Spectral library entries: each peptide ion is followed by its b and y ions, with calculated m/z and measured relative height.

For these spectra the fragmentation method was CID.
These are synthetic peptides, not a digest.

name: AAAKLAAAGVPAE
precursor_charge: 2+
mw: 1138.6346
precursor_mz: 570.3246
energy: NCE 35
mass/charge;I(rel);Ion
219.10;20;y2+
316.15;629;y3+
415.22;40;y4+
455.30;10;b5+
461.28;20;b11++
472.24;80;y5+
496.80;40;b12++
499.29;20;y11++
526.33;60;b6+
543.28;110;y6+
597.37;110;b7+
614.31;50;y7+
668.41;130;b8+
725.43;50;b9+
798.44;20;y9+
824.50;999;b10+
992.59;20;b12+

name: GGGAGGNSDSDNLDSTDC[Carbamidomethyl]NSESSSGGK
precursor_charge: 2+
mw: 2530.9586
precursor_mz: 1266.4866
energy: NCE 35
mass/charge;I(rel);Ion
435.22;70;y5+
471.19;30;b7+
522.25;220;y6+
558.23;40;b8+
651.29;120;y7+
673.25;140;b9+
738.33;240;y8+
852.37;130;y9+
875.31;220;b11+
989.36;70;b12+
1012.40;500;y10+
1031.39;40;y20++
1088.41;40;y21++
1102.44;110;b13+
1116.93;100;y22++
1127.43;460;y11+
1145.44;360;y23++
1180.95;70;y24++
1209.47;270;y25++
1217.47;519;b14+
1228.47;280;y12+
1237.98;30;y26++
1304.50;40;b15+
1315.51;999;y13+
1405.55;80;b16+
1430.53;659;y14+
1520.57;250;b17+
1543.62;200;y15+
1657.66;330;y16+
1680.60;60;b18+
1772.69;80;y17+
1794.65;50;b19+
1859.72;260;y18+
1974.75;110;y19+

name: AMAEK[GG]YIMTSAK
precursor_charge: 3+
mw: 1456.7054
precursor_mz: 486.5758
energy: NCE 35
mass/charge;I(rel);Ion
203.08;80;b2+
218.15;10;y2+
269.14;40;y5++
274.12;30;b3+
305.18;30;y3+
323.15;20;b5++
325.68;70;y6++
403.16;70;b4+
404.69;60;b6++
406.23;210;y4+
407.21;60;y7++
461.23;360;b7++
526.75;70;b8++
528.28;60;y8++
537.27;539;y5+
577.27;20;b9++
592.80;50;y9++
620.79;70;b10++
628.32;999;y10++
645.30;30;b5+
650.35;140;y6+
656.31;10;b11++
693.84;30;y11++
808.37;110;b6+
813.42;30;y7+
921.45;30;b7+

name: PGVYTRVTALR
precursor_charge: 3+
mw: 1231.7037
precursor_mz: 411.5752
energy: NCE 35
mass/charge;I(rel);Ion
155.08;60;b2+
175.12;10;y1+
254.15;30;b3+
337.68;20;b6++
387.22;20;b7++
460.29;20;y4+
490.29;300;y8++
539.82;310;y9++
559.36;20;y5+
568.33;999;y10++

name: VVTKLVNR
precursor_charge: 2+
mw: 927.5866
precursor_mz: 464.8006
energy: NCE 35
mass/charge;I(rel);Ion
175.12;163;y1+
199.14;163;b2+
289.16;87;y2+
300.19;98;b3+
315.21;65;y5++
365.73;999;y6++
388.23;326;y3+
415.27;304;y7++
428.29;76;b4+
501.31;727;y4+
541.37;109;b5+
629.41;250;y5+
640.44;54;b6+
730.46;760;y6+
754.48;76;b7+
829.53;11;y7+

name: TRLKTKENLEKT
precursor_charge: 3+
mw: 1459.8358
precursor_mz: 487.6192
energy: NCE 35
mass/charge;I(rel);Ion
248.16;40;y2+
258.16;10;b2+
364.74;120;b6++
429.26;60;b7++
481.76;569;y8++
499.34;60;b4+
542.83;130;b9++
600.38;20;b5+
602.35;10;y10++
604.33;40;y5+
607.35;999;b10++
671.40;799;b11++
680.40;100;y11++
733.37;30;y6+

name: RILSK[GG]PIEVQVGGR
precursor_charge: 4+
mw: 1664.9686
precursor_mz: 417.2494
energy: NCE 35
mass/charge;I(rel);Ion
175.12;50;y1+
194.62;70;y4++
232.14;50;y2+
235.66;10;b4++
258.65;110;y5++
270.19;40;b2+
289.16;729;y3+
308.18;110;y6++
351.21;40;b8+++
356.73;320;b5++
372.70;160;y7++
383.28;270;b3+
384.24;200;b9+++
388.23;739;y4+
405.25;70;b6++
426.92;220;b10+++
428.57;10;y11+++
429.25;30;y8++
459.95;330;b11+++
461.80;360;b7++
466.27;20;y12+++
470.31;110;b4+
477.77;999;y9++
478.95;140;b12+++
497.96;50;b13+++
503.96;240;y13+++
516.29;160;y5+
526.32;559;b8++
575.85;300;b9++
598.84;30;y10++
615.36;10;y6+
639.88;619;b10++
642.36;20;y11++
689.41;40;b11++
712.45;30;b5+

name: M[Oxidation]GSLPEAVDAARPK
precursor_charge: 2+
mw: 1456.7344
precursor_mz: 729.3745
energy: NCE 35
mass/charge;I(rel);Ion
205.06;13;b2+
244.17;40;y2+
292.10;80;b3+
400.27;53;y3+
405.18;40;b4+
414.24;27;y8++
471.30;40;y4+
478.76;27;y9++
502.23;53;b5+
527.29;160;y10++
542.34;226;y5+
583.83;133;y11++
607.80;27;b12++
627.35;53;y12++
631.28;40;b6+
656.32;160;b13++
657.37;173;y6+
702.31;40;b7+
756.44;107;y7+
801.38;67;b8+
827.47;120;y8+
916.41;107;b9+
956.52;133;y9+
987.45;27;b10+
1053.57;999;y10+
1058.48;67;b11+
1166.65;67;y11+
1214.58;133;b12+
1310.71;27;y13+
1311.64;27;b13+

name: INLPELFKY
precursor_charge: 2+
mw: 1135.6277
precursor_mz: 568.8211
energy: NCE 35
mass/charge;I(rel);Ion
182.08;240;y1+
228.13;639;b2+
310.18;490;y2+
341.22;450;b3+
398.72;50;y6++
438.27;100;b4+
455.26;200;y7++
457.24;120;y3+
478.28;440;b8++
512.28;250;y8++
680.40;100;b6+
699.37;30;y5+
796.42;999;y6+
827.47;410;b7+
909.51;549;y7+
955.56;250;b8+
1023.55;40;y8+

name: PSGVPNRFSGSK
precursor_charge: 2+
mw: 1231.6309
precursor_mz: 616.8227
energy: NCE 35
mass/charge;I(rel);Ion
185.09;20;b2+
234.14;20;y2+
242.11;100;b3+
291.17;20;y3+
341.18;160;b4+
378.20;30;y4+
438.23;20;b5+
446.74;110;y8++
471.74;10;b9++
496.27;30;y9++
500.25;10;b10++
525.27;90;y5+
543.77;40;b11++
552.28;70;b6+
568.30;170;y11++
681.37;20;y6+
708.38;20;b7+
795.41;20;y7+
855.45;30;b8+
892.46;999;y8+
942.48;30;b9+
991.53;20;y9+
999.50;40;b10+
1048.55;60;y10+
1086.53;50;b11+
1135.59;40;y11+

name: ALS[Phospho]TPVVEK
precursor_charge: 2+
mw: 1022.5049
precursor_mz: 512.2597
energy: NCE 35
mass/charge;I(rel);Ion
147.11;10;y1+
185.13;380;b2+
276.16;150;y2+
286.18;70;y5++
352.13;150;b3+
375.22;180;y3+
453.17;20;b4+
474.29;30;y4+
476.74;190;y8++
571.34;659;y5+
649.30;50;b6+
672.39;310;y6+
748.36;30;b7+
839.39;999;y7+
877.41;10;b8+

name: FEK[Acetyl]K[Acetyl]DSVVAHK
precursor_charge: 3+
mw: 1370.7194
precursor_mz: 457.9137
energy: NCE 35
mass/charge;I(rel);Ion
142.59;10;y2++
147.11;30;y1+
227.64;90;y4++
277.12;200;b2+
284.17;200;y2+
309.17;70;b4++
320.69;390;y6++
355.21;380;y3+
366.68;140;b5++
378.21;100;y7++
410.20;300;b6++
447.22;150;b3+
454.28;30;y4+
509.27;90;b8++
548.31;999;y9++
553.35;170;y5+
613.31;260;b10++
617.33;80;b4+
640.38;130;y6+
732.36;250;b5+
755.40;50;y7+
819.39;150;b6+
918.46;90;b7+

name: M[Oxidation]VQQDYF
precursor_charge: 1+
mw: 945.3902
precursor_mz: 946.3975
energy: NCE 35
mass/charge;I(rel);Ion
375.17;90;b3+
503.23;110;b4+
572.24;80;y4+
618.26;320;b5+
700.29;190;y5+
781.32;999;b6+